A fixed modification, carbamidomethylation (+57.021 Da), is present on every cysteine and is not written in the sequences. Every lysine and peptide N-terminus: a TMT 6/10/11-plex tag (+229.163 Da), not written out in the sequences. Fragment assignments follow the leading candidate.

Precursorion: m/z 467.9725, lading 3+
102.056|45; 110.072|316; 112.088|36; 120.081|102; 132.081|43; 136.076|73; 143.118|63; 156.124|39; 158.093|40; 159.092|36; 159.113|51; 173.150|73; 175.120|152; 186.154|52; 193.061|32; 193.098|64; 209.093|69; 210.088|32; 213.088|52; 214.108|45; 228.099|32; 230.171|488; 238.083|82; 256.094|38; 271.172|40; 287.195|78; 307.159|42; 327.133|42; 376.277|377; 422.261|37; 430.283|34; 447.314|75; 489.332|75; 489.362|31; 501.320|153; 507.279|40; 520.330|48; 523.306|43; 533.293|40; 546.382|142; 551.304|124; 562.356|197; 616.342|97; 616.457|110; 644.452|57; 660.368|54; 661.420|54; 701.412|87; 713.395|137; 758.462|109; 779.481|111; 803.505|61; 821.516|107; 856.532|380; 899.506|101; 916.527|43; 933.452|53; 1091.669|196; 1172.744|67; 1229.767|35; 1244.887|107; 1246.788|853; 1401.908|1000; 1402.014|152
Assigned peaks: 376.28 [y1], 447.31 [y2], 546.38 [y3], 758.46 [y5], 287.20 [b1], 644.45 [b2], 856.53 [b4], 430.28 [y2-NH3], 616.46 [a2], 1401.91 [prec], 230.17 [whole tag]
Candidate sequences:
1) GKPDVAK (prob. 0.99)
Elemental formula: C55[13C]12H115N12[15N]3O16 | Theoretical neutral mass: 1400.8960 Da | Error: -0.2 ppm | Explained intensity: 37% | Cleavages seen: 5 of 6 | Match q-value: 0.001 | From protein: ABC transporter permease (H16_A2257, Q0K9G7) | Position in protein: 79-85 | Organism: Cupriavidus necator | Measured neutral mass: 1400.896 Da | Peptide ends: one end was not made by the enzyme | Residues the ladder does not order: P3-D4

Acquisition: The sample was sourced from Cupriavidus necator H16. Proteins were cut into peptides with trypsin. Instrument | Q Exactive. Where isotope peaks gave a fragment's charge, it was converted to its singly charged m/z.